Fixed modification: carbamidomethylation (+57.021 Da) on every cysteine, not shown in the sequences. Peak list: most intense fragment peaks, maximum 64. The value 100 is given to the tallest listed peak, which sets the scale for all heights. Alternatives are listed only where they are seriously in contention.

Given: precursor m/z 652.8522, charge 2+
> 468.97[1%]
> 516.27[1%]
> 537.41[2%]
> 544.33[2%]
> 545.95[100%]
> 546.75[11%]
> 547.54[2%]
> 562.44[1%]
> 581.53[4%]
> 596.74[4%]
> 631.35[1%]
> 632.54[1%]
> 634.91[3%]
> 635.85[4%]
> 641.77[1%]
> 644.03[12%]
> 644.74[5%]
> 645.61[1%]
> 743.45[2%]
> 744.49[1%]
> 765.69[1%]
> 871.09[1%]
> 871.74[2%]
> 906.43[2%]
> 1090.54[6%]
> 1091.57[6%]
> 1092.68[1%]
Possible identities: {"ITPSYVQNAGVR": "very strong"}
Molecular formula: C57H93N17O18
Theoretical neutral mass: 1303.6884 Da
Mass error: +1.1 ppm
Backbone bonds with an ion: 3 of 11
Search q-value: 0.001
Order not fixed by the main ion series: I1-T2, P3-S4, Y5-Q7, N8-R12
Assignments:
> 468.97[1%] = ?
> 516.27[1%] = y(5)
> 537.41[2%] = ?
> 544.33[2%] = ?
> 545.95[100%] = y(10)^2+
> 546.75[11%] = ?
> 547.54[2%] = ?
> 562.44[1%] = ?
> 581.53[4%] = ?
> 596.74[4%] = ?
> 631.35[1%] = ?
> 632.54[1%] = ?
> 634.91[3%] = ?
> 635.85[4%] = ?
> 641.77[1%] = ?
> 644.03[12%] = parent-18^2+
> 644.74[5%] = ?
> 645.61[1%] = ?
> 743.45[2%] = ?
> 744.49[1%] = ?
> 765.69[1%] = ?
> 871.09[1%] = ?
> 871.74[2%] = ?
> 906.43[2%] = y(8)
> 1090.54[6%] = y(10)
> 1091.57[6%] = ?
> 1092.68[1%] = ?

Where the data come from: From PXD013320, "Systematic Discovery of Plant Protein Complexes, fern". The material is from Ceratopteris richardii. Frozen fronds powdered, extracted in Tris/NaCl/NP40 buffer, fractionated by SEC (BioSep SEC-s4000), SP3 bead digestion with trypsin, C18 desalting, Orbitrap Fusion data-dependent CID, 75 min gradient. Digested with trypsin. Spectra were acquired on Orbitrap Fusion. Fragment m/z values are accurate only to about 0.5.